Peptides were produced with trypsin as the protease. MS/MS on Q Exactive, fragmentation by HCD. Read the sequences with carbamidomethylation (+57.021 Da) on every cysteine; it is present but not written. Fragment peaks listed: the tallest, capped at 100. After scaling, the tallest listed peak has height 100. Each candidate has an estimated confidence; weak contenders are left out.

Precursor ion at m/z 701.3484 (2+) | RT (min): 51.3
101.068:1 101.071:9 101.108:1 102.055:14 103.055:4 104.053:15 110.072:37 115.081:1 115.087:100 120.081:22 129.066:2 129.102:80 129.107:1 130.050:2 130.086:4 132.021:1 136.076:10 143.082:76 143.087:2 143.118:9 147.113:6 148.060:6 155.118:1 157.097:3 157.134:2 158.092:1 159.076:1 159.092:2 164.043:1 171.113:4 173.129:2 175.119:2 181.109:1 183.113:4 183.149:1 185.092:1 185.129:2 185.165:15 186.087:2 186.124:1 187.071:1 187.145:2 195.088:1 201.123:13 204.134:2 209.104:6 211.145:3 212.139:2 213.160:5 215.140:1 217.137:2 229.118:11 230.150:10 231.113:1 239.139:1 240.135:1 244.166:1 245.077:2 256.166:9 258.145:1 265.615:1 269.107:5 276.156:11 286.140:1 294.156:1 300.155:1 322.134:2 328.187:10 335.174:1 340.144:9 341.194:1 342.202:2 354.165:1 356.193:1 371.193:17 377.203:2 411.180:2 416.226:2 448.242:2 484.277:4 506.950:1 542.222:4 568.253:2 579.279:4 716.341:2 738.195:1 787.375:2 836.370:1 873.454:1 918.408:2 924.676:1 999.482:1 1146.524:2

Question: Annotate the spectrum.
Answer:
* 148.06 = y1
* 276.16 = y2
* 377.20 = y3
* 448.24 = y4
* 579.28 = y5
* 716.34 = y6
* 787.38 = y7
* 1146.52 = y10
* 143.08 = b1
* 256.17 = b2
* 371.19 = b3
* 484.28 = b4
* 130.05 = y1-H2O
* 258.15 = y2-H2O
* 115.09 = a1
* 181.11 = internal AH-CO
* 201.12 = internal ID-CO
* 209.10 = internal AH
* 212.14 = internal TK-H2O
* 229.12 = internal ID
* 230.15 = internal TK
* 269.11 = internal HM
* 340.14 = internal MAH
* 342.20 = internal IDL
* 411.18 = internal AHMA
* 101.11 = immonium K
* 102.06 = immonium E
* 104.05 = immonium M
* 110.07 = immonium H

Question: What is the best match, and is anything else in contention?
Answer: (carb)-VIDLMAHMATKE
Match probability: 90%